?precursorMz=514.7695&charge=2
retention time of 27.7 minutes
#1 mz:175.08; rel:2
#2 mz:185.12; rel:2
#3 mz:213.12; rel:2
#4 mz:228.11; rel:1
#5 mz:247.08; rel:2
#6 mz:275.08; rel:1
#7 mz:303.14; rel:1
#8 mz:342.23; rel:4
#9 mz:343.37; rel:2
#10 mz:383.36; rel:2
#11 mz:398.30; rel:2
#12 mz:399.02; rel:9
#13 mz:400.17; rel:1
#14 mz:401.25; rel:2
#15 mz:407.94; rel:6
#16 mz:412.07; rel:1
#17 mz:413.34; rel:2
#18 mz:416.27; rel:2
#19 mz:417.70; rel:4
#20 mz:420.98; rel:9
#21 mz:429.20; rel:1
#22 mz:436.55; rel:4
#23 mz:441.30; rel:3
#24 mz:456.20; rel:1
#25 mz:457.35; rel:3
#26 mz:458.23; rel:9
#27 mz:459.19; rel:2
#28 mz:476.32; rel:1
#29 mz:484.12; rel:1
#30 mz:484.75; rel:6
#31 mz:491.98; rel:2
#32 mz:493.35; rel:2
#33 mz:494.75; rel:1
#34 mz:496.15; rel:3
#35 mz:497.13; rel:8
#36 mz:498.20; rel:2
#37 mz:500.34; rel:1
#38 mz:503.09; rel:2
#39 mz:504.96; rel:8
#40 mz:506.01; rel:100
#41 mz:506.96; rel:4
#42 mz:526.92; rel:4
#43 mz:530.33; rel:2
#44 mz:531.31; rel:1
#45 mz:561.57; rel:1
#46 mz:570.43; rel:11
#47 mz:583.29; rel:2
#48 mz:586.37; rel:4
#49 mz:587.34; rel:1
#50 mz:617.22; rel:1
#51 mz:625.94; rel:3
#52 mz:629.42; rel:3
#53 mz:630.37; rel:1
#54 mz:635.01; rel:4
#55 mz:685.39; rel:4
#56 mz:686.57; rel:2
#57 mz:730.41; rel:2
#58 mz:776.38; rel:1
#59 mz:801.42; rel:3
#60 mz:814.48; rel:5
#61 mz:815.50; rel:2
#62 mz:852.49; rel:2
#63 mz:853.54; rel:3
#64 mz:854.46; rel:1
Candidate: QVAFAEHAR
Confidence in the match: probable
Modified residues: none; Matched intensity: 39%; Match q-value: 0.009; Protein: Chaperonin GroEL (groEL, A0A1E7YW66); Residues: 5-13; Measured neutral mass: 1027.524 Da; Order not shown by the fragments: Q1-V2, A3-A8
Peak labels: p-H2O^2+ 506.01, y7 801.42, b6-NH3 629.42, y1 175.08, b6-NH3 13C 630.37

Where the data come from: Taxon: Acidithiobacillus caldus. Conditions of this sample: strain: DSM 8584; genome: GCF_000175575.2; setting: axenic continuous culture, 38 °C; medium: Mackintosh basal salt medium with 5 mM potassium tetrathionate, pH 2.0. Enzymatic digestion was performed using trypsin. Note that the data were acquired on LTQ Orbitrap Elite with CID fragmentation. Fragments were measured at unit resolution, so match them within 0.5 m/z.